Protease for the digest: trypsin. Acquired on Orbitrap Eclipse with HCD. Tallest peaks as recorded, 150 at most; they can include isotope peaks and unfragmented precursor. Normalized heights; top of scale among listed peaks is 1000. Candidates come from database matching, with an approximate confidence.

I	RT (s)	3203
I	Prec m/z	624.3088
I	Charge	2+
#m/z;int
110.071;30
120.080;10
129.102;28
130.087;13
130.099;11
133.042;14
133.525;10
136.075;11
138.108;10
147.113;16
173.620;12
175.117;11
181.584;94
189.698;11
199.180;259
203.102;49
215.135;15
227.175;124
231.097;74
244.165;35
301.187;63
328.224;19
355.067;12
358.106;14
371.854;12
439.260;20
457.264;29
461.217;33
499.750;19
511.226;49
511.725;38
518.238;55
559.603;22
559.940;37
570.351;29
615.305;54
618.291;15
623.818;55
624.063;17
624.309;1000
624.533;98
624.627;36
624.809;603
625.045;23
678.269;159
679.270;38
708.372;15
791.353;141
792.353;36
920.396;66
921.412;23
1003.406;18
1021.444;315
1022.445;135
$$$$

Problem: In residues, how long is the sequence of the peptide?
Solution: 11 amino acid residues.

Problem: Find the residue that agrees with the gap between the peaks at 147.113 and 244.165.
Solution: The peaks are 97.052 apart, matching proline (P) with residue mass 97.053.

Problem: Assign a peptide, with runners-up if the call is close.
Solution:
- LITEIC[Carbamidomethyl]GC[Carbamidomethyl]GPK, probability 0.99

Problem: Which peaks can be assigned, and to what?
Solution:
mz,ion
147.113,y1
244.165,y2
301.187,y3
461.217,y4
518.238,y5
678.269,y6
791.353,y7
920.396,y8
1021.444,y9
511.226,y9++
227.175,b2
328.224,b3
457.264,b4
570.351,b5
129.102,y1-H2O
130.087,y1-NH3
439.260,b4-H2O
199.180,a2
615.305,parent-H2O++
624.309,parent++
203.102,internal TE-CO
231.097,internal TE
133.042,imm. C(cam)
511.725,y9++ M+1
624.809,parent++ M+1
679.270,y6 M+1
792.353,y7 M+1
1022.445,y9 M+1

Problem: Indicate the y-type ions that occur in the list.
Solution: y1, y2, y3, y4, y5, y6, y7, y8 and y9.

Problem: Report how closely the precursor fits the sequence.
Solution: -1.5 ppm, based on a calculated m/z of 624.3098.

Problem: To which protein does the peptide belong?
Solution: Collagen alpha-1(XXVIII) chain (COL28A1, Q2UY09), residues 781 to 791.